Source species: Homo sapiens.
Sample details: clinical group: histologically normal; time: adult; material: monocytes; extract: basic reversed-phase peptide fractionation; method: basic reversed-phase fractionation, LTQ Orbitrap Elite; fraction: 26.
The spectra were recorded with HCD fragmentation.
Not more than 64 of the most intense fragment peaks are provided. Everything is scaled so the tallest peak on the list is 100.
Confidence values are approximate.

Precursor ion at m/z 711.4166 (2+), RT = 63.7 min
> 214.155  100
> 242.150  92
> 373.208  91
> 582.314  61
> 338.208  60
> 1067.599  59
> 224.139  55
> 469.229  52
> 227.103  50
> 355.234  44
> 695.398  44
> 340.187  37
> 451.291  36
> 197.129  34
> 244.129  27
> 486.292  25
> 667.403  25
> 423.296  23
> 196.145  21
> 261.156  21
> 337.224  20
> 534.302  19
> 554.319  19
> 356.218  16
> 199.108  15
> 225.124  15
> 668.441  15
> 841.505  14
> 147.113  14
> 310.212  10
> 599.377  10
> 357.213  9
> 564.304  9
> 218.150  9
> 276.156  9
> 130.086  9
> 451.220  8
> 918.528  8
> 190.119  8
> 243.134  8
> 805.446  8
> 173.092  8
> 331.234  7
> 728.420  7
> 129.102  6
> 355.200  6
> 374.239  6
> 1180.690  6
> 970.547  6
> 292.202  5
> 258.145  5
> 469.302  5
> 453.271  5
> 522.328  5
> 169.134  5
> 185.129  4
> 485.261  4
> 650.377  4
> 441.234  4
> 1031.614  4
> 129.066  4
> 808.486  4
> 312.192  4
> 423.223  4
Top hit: QLIPELELLPEK
ID confidence: 0.99
Calculated mass: 1420.8177 Da
Error: +0.6 ppm
Matched intensity: 75%
Protein: Double-strand-break repair protein rad21 homolog (RAD21, O60216)
Position in protein: 514-525
Observed mass: 1420.819 Da
Stretches of unproven order: Q1-L2
Fragment ions:
| m/z | ion |
|---|---|
| 214.16 | a2 |
| 242.15 | b2 |
| 373.21 | y3 |
| 582.31 | int(PELEL) |
| 338.21 | b3-NH3 |
| 1067.60 | y9 |
| 224.14 | b2-H2O |
| 469.23 | int(PELE) |
| 227.10 | int(PE) |
| 355.23 | b3 |
| 695.40 | int(PELELL) |
| 340.19 | int(IPE) |
| 486.29 | y4 |
| 337.22 | b3-H2O |
| 534.30 | y9^2 |
| 356.22 | int(LEL) |
| 199.11 | int(PE-CO) |
| 225.12 | b2-NH3 |
| 841.51 | y7 |
| 147.11 | y1 |
| 599.38 | y5 |
| 564.30 | b5-NH3 |
| 276.16 | y2 |
| 130.09 | y1-NH3 |
| 918.53 | b8-H2O |
| 243.13 | int(EL) |
| 805.45 | b7-H2O |
| 728.42 | y6 |
| 129.10 | y1-H2O |
| 355.20 | y3-H2O |
| 1180.69 | y10 |
| 970.55 | y8 |
| 258.15 | y2-H2O |
| 469.30 | int(LELL) |
| 453.27 | int(LIPE) |
| 485.26 | int(ELEL) |
| 1031.61 | b9-H2O |